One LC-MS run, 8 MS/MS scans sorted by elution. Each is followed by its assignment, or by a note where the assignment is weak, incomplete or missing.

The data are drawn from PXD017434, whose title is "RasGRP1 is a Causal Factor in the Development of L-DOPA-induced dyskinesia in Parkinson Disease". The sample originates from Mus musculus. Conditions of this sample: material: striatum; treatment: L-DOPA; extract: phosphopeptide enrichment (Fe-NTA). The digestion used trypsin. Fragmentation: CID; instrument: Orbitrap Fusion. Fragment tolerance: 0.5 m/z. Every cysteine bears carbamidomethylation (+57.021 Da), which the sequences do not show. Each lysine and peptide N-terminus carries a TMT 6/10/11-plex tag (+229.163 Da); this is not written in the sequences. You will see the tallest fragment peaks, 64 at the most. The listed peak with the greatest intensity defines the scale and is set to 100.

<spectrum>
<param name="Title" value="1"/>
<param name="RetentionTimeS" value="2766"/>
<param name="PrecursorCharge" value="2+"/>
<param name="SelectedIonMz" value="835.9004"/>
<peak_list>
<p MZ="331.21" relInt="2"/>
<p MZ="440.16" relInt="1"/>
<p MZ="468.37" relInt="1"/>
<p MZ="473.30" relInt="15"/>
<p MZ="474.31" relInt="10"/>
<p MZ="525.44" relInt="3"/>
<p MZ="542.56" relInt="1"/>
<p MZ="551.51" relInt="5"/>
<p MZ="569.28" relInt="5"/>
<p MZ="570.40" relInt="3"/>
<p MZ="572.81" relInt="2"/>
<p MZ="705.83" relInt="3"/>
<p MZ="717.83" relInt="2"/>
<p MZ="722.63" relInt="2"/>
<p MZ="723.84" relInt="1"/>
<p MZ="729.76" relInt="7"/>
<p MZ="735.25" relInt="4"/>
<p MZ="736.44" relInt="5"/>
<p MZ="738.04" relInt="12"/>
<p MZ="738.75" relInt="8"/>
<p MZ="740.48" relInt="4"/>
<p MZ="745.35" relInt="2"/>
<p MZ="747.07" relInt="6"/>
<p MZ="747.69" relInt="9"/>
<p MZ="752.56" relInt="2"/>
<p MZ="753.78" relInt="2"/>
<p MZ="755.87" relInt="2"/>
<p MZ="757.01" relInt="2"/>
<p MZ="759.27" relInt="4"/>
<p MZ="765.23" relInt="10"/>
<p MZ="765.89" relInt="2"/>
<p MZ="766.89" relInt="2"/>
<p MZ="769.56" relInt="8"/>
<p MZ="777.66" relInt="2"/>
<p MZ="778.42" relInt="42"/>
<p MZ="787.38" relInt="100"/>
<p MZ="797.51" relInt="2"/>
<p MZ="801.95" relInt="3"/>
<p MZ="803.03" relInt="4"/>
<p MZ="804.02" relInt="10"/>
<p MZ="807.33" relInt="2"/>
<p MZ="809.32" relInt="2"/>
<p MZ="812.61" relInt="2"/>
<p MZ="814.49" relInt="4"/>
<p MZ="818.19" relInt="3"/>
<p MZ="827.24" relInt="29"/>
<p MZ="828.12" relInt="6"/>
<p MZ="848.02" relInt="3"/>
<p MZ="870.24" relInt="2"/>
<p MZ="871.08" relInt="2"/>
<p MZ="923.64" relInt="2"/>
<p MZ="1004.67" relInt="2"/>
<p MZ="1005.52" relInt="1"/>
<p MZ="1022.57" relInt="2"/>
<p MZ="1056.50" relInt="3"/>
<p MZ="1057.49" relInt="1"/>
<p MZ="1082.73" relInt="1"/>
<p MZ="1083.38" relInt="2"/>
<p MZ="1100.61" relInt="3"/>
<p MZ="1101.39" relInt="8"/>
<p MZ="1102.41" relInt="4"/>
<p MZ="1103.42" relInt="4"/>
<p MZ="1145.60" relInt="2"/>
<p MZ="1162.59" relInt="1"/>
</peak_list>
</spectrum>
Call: THTPS[Phospho]PTS[Phospho]PK [0.65]; or THT[Phospho]PSPTS[Phospho]PK [0.15]; or THTPSPT[Phospho]S[Phospho]PK [0.10]
Precursor neutral mass: 1669.786 Da
Ion assignments, assuming the first: y(2) (473.30) | b(3) (569.28) | b(5)-H3PO4 (735.25) | y(5)-H3PO4 (740.48) | parent-H3PO4++ (787.38) | b(8)-H3PO4 (1100.61)

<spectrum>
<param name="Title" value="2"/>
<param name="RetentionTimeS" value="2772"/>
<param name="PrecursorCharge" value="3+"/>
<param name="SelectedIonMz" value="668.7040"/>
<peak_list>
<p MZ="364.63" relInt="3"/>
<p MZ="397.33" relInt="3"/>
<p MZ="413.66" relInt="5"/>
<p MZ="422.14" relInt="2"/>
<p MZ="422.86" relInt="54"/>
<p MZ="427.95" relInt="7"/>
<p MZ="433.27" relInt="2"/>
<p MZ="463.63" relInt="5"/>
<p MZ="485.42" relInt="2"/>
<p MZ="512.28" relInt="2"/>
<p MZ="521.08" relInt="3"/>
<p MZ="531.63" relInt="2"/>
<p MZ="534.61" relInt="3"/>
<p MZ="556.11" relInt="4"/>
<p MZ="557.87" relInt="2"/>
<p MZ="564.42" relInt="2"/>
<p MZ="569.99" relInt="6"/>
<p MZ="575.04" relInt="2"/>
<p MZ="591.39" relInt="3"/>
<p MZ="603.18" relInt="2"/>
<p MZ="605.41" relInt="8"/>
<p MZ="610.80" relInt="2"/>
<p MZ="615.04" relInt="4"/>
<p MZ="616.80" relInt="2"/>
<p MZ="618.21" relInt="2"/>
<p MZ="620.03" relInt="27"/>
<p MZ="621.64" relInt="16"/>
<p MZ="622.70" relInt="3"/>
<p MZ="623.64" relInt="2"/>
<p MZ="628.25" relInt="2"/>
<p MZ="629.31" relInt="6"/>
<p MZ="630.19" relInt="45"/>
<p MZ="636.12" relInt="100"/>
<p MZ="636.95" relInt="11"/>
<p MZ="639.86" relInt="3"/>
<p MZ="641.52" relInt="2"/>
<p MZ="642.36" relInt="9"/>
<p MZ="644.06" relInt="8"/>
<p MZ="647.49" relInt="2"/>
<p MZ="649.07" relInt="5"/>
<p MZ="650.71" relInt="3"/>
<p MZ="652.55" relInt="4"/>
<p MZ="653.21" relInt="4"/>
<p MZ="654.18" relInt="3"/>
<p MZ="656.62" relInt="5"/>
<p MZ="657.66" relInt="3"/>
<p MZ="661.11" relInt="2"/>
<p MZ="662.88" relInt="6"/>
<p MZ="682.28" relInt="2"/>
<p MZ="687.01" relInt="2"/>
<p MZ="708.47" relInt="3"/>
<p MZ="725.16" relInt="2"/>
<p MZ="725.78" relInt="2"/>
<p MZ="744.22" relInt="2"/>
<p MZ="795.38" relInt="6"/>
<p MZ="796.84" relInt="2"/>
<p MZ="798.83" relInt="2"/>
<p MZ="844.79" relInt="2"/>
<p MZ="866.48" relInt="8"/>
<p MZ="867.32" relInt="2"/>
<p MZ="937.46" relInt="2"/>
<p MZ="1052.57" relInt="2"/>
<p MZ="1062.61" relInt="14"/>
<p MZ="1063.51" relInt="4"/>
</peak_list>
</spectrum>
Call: SKTS[Phospho]PVASGSTSK [0.75]; or S[Phospho]KTSPVASGSTSK [0.15]; or SKT[Phospho]SPVASGSTSK [0.05]
Precursor neutral mass: 2003.090 Da
Ion assignments, assuming the first: b(4)-H3PO4++ (422.86) | b(6)-H3PO4++ (521.08) | y(3) (564.42) | b(6)++ (569.99) | b(7)++ (605.41) | parent-H3PO4+++ (636.12) | b(8)++ (649.07) | y(5) (708.47) | y(7) (866.48) | y(7) isotope (867.32) | y(9) (1062.61) | y(9) isotope (1063.51)

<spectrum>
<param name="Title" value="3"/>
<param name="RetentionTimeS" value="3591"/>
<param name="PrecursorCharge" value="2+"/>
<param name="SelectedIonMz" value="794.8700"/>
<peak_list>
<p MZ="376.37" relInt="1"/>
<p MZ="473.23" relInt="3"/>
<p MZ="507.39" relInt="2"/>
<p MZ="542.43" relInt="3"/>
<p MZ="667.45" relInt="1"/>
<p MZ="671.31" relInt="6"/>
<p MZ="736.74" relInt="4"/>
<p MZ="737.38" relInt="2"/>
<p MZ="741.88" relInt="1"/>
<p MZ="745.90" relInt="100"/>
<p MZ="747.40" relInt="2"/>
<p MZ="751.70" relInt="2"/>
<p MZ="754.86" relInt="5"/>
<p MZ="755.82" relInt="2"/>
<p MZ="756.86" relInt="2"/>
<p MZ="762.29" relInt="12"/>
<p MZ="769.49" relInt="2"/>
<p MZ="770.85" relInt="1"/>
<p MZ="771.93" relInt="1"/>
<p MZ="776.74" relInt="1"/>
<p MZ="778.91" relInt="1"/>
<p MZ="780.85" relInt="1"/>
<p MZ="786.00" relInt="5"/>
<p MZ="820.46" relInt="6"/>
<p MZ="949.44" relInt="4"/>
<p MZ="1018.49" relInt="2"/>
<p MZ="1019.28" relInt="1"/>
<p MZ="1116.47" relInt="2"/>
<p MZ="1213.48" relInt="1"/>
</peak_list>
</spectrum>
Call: NES[Phospho]EPSEMK [0.99]
Matched intensity: 76%
Bonds covered: 5 of 8
Precursor neutral mass: 1587.725 Da
Ion assignments: b(2) (473.23) | y(2) (507.39) | b(3)-H3PO4 (542.43) | b(4)-H3PO4 (671.31) | parent-H3PO4++ (745.90) | parent-H2O++ (786.00) | y(5) (820.46) | y(6) (949.44) | y(7)-H3PO4 (1018.49) | y(7) (1116.47) | b(8) (1213.48)

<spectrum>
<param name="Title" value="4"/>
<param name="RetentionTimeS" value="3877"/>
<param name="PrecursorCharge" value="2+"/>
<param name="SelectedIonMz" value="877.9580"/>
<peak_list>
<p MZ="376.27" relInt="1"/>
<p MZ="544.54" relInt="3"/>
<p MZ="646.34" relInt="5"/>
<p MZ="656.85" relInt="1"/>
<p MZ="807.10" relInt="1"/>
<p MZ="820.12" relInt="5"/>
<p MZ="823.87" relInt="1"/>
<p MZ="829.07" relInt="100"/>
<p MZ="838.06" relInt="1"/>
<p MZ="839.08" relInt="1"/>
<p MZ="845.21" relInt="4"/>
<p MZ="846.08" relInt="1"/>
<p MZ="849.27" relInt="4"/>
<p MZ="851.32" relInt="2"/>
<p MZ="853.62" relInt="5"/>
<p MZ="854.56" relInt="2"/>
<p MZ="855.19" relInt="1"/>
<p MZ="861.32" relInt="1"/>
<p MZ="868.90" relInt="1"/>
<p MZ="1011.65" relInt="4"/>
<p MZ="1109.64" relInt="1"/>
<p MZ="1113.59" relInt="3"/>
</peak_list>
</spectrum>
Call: DVSDERLS[Phospho]PAK [0.90]
Matched intensity: 78%
Bonds covered: 3 of 10
Precursor neutral mass: 1753.901 Da
Ion assignments: y(1) (376.27) | y(3) (544.54) | b(4) (646.34) | parent-H3PO4++ (829.07) | y(7)-H3PO4 (1011.65) | b(8)-H3PO4 (1113.59)

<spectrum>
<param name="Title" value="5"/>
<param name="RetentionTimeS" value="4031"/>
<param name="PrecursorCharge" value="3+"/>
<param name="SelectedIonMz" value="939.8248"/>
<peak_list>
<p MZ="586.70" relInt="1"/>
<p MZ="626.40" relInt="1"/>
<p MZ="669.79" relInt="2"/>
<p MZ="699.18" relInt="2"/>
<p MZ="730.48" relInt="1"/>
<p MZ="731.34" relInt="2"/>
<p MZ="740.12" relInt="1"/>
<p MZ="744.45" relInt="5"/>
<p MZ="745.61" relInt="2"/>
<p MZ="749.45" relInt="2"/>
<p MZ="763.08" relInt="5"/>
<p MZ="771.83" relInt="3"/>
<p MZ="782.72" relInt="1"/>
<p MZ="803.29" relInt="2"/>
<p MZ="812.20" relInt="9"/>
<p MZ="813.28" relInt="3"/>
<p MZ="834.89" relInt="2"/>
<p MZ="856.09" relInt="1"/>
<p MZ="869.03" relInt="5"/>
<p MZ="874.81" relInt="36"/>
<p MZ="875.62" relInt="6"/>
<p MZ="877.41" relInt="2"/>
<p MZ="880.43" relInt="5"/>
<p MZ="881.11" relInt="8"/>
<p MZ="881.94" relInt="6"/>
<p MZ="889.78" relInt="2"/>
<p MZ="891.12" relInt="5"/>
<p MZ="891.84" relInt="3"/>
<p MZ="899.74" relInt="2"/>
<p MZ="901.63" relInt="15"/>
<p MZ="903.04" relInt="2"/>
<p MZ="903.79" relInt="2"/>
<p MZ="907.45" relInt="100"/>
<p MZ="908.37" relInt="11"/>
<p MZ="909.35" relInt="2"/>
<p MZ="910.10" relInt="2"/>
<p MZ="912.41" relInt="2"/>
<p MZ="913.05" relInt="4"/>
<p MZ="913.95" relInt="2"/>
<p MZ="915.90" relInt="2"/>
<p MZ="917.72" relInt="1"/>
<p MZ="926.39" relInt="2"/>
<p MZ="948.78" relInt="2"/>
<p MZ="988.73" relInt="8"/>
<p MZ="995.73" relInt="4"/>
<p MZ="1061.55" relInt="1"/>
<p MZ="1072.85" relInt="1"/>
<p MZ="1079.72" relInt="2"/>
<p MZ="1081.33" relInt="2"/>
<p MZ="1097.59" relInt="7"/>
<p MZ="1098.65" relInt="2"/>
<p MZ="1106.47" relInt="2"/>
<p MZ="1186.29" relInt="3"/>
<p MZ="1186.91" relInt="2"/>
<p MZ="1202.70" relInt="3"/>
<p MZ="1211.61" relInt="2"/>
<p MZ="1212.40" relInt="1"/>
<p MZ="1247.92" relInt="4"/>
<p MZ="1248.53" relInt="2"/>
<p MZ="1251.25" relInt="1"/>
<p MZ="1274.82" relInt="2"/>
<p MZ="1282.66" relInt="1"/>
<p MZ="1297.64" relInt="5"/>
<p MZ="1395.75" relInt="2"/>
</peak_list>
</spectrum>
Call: SPGEAKS[Phospho]PAEAKS[Phospho]PGEAK [0.75]; or S[Phospho]PGEAKSPAEAKS[Phospho]PGEAK [0.20]
Precursor neutral mass: 2816.453 Da
Ion assignments, assuming the first: y(11)-H3PO4++ (763.08) | y(11)++ (812.20) | y(6)-NH3 (880.43) | parent-H3PO4+++ (907.45) | b(13)-H3PO4++ (995.73) | b(7)-H3PO4 (1097.59) | b(7)-H3PO4 isotope (1098.65) | b(16)++ (1186.29)

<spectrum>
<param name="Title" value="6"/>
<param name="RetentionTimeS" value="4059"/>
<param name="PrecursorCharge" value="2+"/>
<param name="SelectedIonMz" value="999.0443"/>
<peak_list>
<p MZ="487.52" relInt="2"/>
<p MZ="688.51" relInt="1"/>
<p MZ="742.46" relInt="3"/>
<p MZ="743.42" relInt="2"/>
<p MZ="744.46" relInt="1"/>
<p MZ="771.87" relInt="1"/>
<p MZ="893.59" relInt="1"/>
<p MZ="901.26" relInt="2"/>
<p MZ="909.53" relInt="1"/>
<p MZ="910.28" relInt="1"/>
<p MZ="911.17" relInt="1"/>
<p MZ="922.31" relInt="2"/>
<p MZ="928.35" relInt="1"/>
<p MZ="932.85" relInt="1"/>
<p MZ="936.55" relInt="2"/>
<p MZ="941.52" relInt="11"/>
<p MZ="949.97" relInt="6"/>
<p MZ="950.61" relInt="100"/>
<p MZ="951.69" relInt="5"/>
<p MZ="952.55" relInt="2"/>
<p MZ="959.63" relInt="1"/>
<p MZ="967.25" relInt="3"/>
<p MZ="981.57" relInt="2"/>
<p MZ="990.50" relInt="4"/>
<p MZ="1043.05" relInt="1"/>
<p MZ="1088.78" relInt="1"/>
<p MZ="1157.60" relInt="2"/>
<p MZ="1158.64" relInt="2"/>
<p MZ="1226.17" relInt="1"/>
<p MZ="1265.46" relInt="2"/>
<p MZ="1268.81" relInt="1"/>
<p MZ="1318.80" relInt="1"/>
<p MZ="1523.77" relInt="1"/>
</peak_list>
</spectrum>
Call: QEVTGSSAVS[Phospho]PIRK [0.90]
Matched intensity: 3%
Bonds covered: 1 of 13
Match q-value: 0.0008
Precursor neutral mass: 1996.074 Da
Ion assignments: y(4) (742.46) | b(10)-H3PO4 (1157.60)

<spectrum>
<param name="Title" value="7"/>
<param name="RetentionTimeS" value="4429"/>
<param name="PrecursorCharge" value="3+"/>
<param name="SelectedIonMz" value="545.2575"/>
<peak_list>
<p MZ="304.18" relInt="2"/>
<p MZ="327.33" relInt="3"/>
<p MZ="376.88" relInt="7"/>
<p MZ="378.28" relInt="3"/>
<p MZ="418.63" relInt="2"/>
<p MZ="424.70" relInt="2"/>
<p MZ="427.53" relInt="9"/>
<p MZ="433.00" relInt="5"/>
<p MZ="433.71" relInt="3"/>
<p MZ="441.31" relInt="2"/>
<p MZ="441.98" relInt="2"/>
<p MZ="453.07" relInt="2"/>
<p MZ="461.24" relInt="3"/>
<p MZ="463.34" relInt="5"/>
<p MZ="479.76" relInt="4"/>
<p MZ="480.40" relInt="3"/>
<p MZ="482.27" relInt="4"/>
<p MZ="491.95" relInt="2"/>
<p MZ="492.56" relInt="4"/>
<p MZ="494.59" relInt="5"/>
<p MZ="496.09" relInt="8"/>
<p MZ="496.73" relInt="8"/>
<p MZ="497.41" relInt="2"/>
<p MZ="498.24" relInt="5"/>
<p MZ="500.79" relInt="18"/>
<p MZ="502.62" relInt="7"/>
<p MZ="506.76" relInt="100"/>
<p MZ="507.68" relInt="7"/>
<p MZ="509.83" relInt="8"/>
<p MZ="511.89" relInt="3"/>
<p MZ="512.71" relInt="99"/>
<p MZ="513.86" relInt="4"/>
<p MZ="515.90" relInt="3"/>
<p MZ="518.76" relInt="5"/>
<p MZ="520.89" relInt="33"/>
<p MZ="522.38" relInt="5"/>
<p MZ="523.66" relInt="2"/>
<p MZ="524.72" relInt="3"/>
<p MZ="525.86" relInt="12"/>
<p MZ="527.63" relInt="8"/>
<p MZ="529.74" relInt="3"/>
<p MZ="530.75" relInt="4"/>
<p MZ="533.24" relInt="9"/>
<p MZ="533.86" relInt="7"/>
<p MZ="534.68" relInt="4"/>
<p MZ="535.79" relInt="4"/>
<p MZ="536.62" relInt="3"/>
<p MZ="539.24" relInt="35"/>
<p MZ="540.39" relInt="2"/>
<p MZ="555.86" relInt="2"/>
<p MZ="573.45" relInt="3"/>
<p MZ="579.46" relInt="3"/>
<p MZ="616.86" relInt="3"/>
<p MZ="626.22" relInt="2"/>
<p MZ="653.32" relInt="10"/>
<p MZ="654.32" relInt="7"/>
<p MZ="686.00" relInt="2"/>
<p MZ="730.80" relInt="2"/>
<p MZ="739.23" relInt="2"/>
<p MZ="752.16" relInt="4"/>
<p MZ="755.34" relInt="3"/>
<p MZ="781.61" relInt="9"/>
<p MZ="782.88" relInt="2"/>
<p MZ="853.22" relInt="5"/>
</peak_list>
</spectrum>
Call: YLFQTGSS[Phospho]HER [0.80]; or YLFQTGS[Phospho]SHER [0.15]
Precursor neutral mass: 1632.751 Da
Ion assignments, assuming the first: y(7)++ (427.53) | parent-H3PO4+++ (512.71) | parent-H2O+++ (539.24) | b(3) (653.32) | b(4) (781.61)

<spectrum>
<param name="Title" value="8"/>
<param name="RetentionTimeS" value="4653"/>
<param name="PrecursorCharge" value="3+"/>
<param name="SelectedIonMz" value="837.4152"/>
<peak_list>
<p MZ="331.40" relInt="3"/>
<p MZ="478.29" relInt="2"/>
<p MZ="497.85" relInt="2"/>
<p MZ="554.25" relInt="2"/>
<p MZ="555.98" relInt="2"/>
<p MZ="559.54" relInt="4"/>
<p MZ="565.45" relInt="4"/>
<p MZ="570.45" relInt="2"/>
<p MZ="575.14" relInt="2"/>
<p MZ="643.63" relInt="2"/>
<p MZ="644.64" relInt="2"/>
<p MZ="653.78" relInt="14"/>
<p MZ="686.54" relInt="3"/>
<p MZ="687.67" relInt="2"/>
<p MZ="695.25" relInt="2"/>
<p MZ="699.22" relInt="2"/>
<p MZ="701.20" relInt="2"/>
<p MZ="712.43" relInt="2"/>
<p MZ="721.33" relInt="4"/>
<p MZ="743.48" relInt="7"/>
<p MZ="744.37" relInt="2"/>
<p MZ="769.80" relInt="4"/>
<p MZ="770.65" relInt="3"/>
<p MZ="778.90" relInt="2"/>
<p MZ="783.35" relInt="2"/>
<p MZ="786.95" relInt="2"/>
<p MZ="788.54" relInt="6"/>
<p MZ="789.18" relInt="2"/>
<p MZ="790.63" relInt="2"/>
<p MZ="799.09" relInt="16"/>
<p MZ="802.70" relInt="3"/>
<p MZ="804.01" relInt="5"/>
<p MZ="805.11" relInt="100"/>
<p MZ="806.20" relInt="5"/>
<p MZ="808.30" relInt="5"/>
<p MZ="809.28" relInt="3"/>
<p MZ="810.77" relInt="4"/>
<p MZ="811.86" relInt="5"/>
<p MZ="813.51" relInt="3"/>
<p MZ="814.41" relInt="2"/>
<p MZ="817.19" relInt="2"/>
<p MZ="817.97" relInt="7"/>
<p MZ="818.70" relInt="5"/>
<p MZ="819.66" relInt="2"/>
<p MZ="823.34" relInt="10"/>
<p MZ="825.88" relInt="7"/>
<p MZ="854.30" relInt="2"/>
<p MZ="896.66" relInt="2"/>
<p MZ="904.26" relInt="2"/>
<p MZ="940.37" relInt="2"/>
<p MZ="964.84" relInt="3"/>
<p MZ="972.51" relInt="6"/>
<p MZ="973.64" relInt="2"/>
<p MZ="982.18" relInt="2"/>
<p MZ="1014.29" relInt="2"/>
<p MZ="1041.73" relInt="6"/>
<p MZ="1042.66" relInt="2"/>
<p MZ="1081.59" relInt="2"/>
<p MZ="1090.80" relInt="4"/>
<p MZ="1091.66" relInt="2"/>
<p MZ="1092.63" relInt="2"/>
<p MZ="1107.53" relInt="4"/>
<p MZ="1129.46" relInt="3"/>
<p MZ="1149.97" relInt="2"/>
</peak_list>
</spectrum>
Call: TYYSLIGCS[Phospho]PSAQLSLRER [0.30]; or TYYSLIGCSPS[Phospho]AQLSLRER [0.20]; or TYY[Phospho]SLIGCSPSAQLSLRER [0.10]; or TY[Phospho]YSLIGCSPSAQLSLRER [0.10]
Precursor neutral mass: 2509.224 Da
Ion assignments, assuming the first: y(11)-NH3++ or y(11)-H2O++ (653.78) | b(11)++ (769.80) | parent-H3PO4+++ (805.11) | y(8) (972.51) | y(8) isotope (973.64) | y(18)++ (1090.80)